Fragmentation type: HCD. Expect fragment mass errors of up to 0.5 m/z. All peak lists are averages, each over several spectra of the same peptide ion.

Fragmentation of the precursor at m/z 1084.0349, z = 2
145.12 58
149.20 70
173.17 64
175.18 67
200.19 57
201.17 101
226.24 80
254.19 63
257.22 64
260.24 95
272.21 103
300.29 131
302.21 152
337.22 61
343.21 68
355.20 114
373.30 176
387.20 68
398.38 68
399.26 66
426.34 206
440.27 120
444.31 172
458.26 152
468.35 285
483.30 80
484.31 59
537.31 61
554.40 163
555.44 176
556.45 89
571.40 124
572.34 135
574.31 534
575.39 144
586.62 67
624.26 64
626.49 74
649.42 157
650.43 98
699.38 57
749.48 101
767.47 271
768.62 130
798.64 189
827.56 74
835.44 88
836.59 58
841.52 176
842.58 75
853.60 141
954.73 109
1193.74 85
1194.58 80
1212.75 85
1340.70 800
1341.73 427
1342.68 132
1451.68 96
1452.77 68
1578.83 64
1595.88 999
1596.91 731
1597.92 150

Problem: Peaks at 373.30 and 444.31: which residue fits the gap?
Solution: The residue mass of alanine (A) is 71.04, which matches the gap of 71.01.

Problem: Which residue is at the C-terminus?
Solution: R (arginine).

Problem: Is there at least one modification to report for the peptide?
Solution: The answer is no.

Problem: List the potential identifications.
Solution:
- TAEAAQPSAGAEELGSAASPPVR, 99%

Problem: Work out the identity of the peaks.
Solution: y17 1595.88; y14 1340.70; y17 13C 1596.91; y14 13C 1341.73; y4 468.35; y8-NH3 767.47; b5-H2O 426.34; y17²⁺ 798.64; y5 555.44; y9 841.52; b4 373.30; b5 444.31; b6-H2O 554.40; b3 302.21; y18-H2O²⁺ 853.60; b6 572.34; y8-NH3 13C 768.62; b4-H2O 355.20; y10 954.73; y12 1212.75; y9 13C 842.58; y6 626.49; b9 827.56; y1 175.18; b2 173.17; y17-NH3 1578.83; y2-NH3 257.22; y5-H2O 537.31; a2 145.12